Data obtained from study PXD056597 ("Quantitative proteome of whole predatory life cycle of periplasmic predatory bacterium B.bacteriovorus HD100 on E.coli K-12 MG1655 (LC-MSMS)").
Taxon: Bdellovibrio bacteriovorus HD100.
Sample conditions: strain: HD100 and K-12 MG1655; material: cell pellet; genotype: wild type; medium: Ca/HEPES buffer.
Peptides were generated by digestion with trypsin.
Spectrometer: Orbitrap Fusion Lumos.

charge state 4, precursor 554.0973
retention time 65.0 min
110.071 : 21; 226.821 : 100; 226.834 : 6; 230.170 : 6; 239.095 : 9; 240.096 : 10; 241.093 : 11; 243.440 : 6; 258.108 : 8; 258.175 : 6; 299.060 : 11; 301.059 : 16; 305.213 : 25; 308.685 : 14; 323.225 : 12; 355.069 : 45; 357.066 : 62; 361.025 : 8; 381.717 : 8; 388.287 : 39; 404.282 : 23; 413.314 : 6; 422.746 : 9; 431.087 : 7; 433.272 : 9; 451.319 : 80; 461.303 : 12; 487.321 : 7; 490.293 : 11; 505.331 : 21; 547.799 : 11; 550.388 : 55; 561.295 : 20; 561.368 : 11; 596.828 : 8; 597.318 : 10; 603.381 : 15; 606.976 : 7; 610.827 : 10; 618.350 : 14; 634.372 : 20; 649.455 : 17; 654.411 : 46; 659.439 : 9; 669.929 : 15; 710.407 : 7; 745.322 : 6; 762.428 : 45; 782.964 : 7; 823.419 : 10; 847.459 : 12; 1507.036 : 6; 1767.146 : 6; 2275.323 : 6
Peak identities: 451.319: y1 | 550.388: y2 | 649.455: y3 | 669.929: y6++ | 404.282: b1 | 505.331: b2 | 634.372: b3 | 762.428: b4 | 654.411: b6++ | 782.964: b8++ | 487.321: b2-H2O | 305.213: cleaved tag
Putative peptide: [TMTpro]-VTEQLK[TMTpro]QEVVK[TMTpro], high, 99%
Calculated mass: 2212.3613 Da
Mass error: -0.5 ppm
Bond coverage: 9 of 10
Protein match: Hypothetical abductin-like protein (Bd2372, Q6MKL6)